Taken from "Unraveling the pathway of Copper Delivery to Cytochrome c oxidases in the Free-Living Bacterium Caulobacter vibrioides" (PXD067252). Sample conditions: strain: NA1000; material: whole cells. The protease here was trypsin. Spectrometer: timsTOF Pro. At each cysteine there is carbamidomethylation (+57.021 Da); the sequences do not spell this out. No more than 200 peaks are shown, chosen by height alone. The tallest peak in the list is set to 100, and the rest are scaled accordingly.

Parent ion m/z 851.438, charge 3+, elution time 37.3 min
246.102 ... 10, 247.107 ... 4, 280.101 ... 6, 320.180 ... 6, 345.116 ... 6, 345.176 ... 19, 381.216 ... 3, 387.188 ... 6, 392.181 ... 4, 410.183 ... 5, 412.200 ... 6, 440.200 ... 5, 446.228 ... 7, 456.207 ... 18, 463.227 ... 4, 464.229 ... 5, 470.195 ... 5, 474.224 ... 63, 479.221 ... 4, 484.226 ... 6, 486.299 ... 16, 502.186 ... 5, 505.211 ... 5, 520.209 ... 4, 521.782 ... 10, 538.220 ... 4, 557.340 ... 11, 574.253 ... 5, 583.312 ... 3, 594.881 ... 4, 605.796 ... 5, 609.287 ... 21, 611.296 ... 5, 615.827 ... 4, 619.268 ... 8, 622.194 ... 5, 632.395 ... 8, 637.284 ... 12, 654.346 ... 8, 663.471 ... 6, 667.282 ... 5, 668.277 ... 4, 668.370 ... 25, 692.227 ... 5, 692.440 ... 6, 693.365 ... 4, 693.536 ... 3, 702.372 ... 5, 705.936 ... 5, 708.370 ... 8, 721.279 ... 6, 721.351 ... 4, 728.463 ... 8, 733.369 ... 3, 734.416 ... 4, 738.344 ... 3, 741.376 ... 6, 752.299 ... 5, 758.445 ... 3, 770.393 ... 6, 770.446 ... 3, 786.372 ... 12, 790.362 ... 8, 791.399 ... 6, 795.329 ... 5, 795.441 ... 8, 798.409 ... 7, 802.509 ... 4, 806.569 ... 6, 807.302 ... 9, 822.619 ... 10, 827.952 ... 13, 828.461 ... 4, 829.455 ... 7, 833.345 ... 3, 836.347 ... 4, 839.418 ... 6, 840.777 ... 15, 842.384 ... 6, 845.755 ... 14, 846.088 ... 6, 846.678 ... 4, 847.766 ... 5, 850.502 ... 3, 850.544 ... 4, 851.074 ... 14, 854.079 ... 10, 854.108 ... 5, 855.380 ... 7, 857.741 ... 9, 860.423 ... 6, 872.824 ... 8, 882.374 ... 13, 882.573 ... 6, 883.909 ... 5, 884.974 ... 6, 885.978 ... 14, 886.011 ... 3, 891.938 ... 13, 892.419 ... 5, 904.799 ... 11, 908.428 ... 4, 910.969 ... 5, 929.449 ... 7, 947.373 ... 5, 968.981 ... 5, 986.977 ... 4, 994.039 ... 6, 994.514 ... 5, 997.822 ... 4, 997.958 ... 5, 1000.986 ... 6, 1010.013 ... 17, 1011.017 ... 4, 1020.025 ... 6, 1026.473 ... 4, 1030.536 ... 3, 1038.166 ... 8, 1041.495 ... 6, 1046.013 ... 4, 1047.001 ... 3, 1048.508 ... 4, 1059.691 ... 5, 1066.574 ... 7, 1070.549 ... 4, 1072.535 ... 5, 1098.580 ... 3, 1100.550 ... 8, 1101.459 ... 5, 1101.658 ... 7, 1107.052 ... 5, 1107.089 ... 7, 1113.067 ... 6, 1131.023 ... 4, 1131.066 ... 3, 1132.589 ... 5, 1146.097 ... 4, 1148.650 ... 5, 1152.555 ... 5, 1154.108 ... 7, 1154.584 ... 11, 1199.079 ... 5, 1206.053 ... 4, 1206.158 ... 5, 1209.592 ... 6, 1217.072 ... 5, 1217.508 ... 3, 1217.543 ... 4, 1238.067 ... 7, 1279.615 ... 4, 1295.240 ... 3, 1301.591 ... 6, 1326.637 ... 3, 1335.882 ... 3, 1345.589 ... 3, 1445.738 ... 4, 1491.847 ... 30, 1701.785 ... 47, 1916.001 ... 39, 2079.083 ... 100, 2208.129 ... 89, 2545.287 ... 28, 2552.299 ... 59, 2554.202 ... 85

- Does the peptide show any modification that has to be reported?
  No.

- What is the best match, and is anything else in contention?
  SSAVEYFNYRPPVSNAVNATPIR - very high, 99%

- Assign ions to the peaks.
  486.30 = y4, 557.34 = y5 +A, 770.45 = y7 +VN, 521.78 = y10++ +SNA, 668.37 = y13++ +PPV, 1491.85 = y14 +R, 827.95 = y15++ +Y, 884.97 = y16++ +N, 1916.00 = y17 +F, 2079.08 = y18 +Y, 2208.13 = y19 +E, 1154.11 = y20++ +V, 345.18 = b4, 474.22 = b5 +E, 637.28 = b6 +Y, 1217.54 = b10, 609.29 = b10++, 891.94 = b16++, 654.35 = y6-NH3, 456.21 = b5-H2O, 619.27 = b6-H2O, 446.23 = a5, 845.76 = prec-NH3+++, 2552.30 = prec, 381.22 = PPVS internal, 387.19 = SAVE internal, 392.18 = VEY internal, 828.46 = y15++ M+1, 846.09 = prec-NH3+++ M+1

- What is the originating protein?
  TonB-dependent outer membrane receptor (CCNA_01149, A0A0H3C8R7), residues 311 to 333.

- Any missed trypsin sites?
  Missed cleavages: none.